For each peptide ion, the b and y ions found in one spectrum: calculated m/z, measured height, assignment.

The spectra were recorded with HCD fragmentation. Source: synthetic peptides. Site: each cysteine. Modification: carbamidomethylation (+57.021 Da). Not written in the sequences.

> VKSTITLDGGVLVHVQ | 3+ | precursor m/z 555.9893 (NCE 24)
1137.626 : 1 y11
1071.604 : 12 b11
1036.579 : 4 y10
972.536 : 22 b10
923.495 : 44 y9
915.515 : 3 b9
858.493 : 9 b8
808.468 : 25 y8
783.946 : 3 y15 2+
760.446 : 12 b15 2+
751.446 : 21 y7
743.466 : 17 b7
719.899 : 2 y14 2+
710.912 : 5 b14 2+
694.425 : 15 y6
630.382 : 28 b6
625.859 : 1 y12 2+
595.356 : 100 y5
592.848 : 1 b12 2+
569.317 : 6 y11 2+
536.306 : 5 b11 2+
529.334 : 14 b5
518.793 : 15 y10 2+
486.772 : 4 b10 2+
482.272 : 45 y4
462.251 : 12 y9 2+
458.261 : 10 b9 2+
429.750 : 12 b8 2+
416.250 : 2 b4
404.737 : 4 y8 2+
383.204 : 21 y3
376.227 : 2 y7 2+
372.237 : 3 b7 2+
347.716 : 9 y6 2+
315.695 : 6 b6 2+
315.203 : 2 b3
298.182 : 22 y5 2+
246.145 : 4 y2
228.171 : 7 b2
147.076 : 14 y1

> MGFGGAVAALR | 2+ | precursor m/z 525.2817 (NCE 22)
918.516 : 49 y10
875.444 : 3 b10
861.494 : 25 y9
762.360 : 3 b9
714.426 : 100 y8
691.323 : 5 b8
657.404 : 44 y7
620.286 : 13 b7
600.383 : 19 y6
529.346 : 44 y5
521.218 : 16 b6
459.761 : 10 y10 2+
450.181 : 6 b5
431.251 : 56 y9 2+
430.277 : 43 y4
393.159 : 16 b4
359.240 : 13 y3
336.138 : 33 b3
288.203 : 6 y2
189.069 : 29 b2
175.119 : 5 y1

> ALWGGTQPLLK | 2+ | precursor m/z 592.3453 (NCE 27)
1037.578 : 2 b10
999.562 : 56 y9
813.483 : 100 y8
756.461 : 27 y7
714.357 : 3 b7
699.440 : 7 y6
598.392 : 4 y5
586.298 : 1 b6
556.827 : 5 y10 2+
500.285 : 88 y9 2+
485.251 : 2 b5
470.334 : 21 y4
428.229 : 10 b4
371.208 : 8 b3
260.197 : 5 y2
185.128 : 16 b2
147.113 : 8 y1

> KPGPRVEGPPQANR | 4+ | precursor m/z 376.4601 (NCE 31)
821.463 : 3 b8
585.310 : 10 y5
508.288 : 4 b10 2+
488.258 : 12 y4
459.761 : 18 b9 2+
411.235 : 100 b8 2+
382.724 : 3 b7 2+
360.199 : 35 y3
289.162 : 5 y2
226.155 : 2 b2
175.119 : 8 y1

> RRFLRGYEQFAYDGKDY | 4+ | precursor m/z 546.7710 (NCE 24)
760.315 : 25 y6
712.881 : 17 b11 2+
677.362 : 17 b10 2+
629.992 : 33 b15 3+
603.828 : 17 b9 2+
597.251 : 17 y5
587.294 : 17 b14 3+
568.286 : 50 b13 3+
529.944 : 17 b12 3+
482.225 : 17 y4
475.590 : 100 b11 3+
451.911 : 42 b10 3+
402.888 : 25 b9 3+
380.661 : 8 y6 2+
297.108 : 17 y2
182.081 : 33 y1

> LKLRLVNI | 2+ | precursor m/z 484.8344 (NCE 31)
855.577 : 26 y7
837.567 : 19 b7
727.482 : 100 y6
723.524 : 26 b6
624.456 : 6 b5
614.398 : 22 y5
428.292 : 32 y7 2+
419.287 : 10 b7 2+
355.270 : 4 b3
246.145 : 11 y2
242.186 : 11 b2
132.102 : 29 y1

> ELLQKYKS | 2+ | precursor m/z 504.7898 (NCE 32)
879.530 : 5 y7
775.435 : 11 b6
766.446 : 100 y6
653.362 : 60 y5
525.303 : 68 y4
452.269 : 16 b7 2+
440.269 : 17 y7 2+
397.208 : 30 y3
383.727 : 36 y6 2+
356.218 : 7 b3
327.184 : 5 y5 2+
243.134 : 72 b2
234.145 : 38 y2
106.050 : 12 y1

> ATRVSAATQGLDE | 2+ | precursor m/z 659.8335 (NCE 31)
1171.607 : 7 b12
1056.580 : 56 b11
943.496 : 84 b10
886.474 : 55 b9
758.416 : 39 b8
733.336 : 4 y7
662.299 : 7 y6
657.368 : 52 b7
586.331 : 21 b6
561.251 : 16 y5
515.294 : 12 b5
472.251 : 48 b10 2+
443.741 : 7 b9 2+
433.193 : 10 y4
428.262 : 4 b4
379.711 : 4 b8 2+
376.171 : 7 y3
329.193 : 11 b3
263.087 : 100 y2
148.060 : 17 y1

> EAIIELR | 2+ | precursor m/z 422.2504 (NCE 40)
714.451 : 4 y6
643.414 : 19 y5
530.330 : 75 y4
417.246 : 63 y3
314.171 : 1 b3
288.203 : 100 y2
201.087 : 17 b2
175.119 : 52 y1

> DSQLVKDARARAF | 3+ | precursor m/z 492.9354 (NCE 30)
786.399 : 13 b7
681.386 : 2 y12 2+
671.372 : 2 b6
637.870 : 17 y11 2+
573.841 : 40 y10 2+
543.277 : 2 b5
517.299 : 28 y9 2+
467.764 : 10 y8 2+
444.209 : 3 b4
403.717 : 3 y7 2+
346.204 : 100 y6 2+
331.125 : 5 b3
203.066 : 4 b2

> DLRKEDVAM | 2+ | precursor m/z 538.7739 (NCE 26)
927.489 : 25 b8
856.452 : 39 b7
757.384 : 30 b6
642.357 : 9 b5
513.314 : 3 b4
481.260 : 93 y8 2+
464.248 : 100 b8 2+
428.730 : 42 b7 2+
424.718 : 2 y7 2+
385.219 : 5 b3
379.196 : 16 b6 2+
320.164 : 4 y3
229.118 : 6 b2
221.095 : 35 y2
150.058 : 37 y1

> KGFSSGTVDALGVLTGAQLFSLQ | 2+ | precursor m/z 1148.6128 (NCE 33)
1561.822 : 6 b17
1490.785 : 3 b16
1433.763 : 8 b15
1332.716 : 33 b14
1233.684 : 3 y12
1219.632 : 67 b13
1120.563 : 36 b12
1077.594 : 6 y10
1063.542 : 51 b11
964.510 : 3 y9
950.458 : 31 b10
901.986 : 33 b19 2+
879.421 : 30 b9
845.444 : 17 b18 2+
781.415 : 26 b17 2+
764.394 : 30 b8
745.896 : 11 b16 2+
735.404 : 8 y6
717.385 : 39 b15 2+
666.862 : 22 b14 2+
665.325 : 13 b7
610.320 : 63 b13 2+
607.345 : 13 y5
564.278 : 6 b6
560.785 : 37 b12 2+
532.275 : 8 b11 2+
507.256 : 6 b5
494.261 : 26 y4
420.224 : 7 b4
347.193 : 17 y3
333.192 : 6 b3
260.160 : 68 y2
147.076 : 100 y1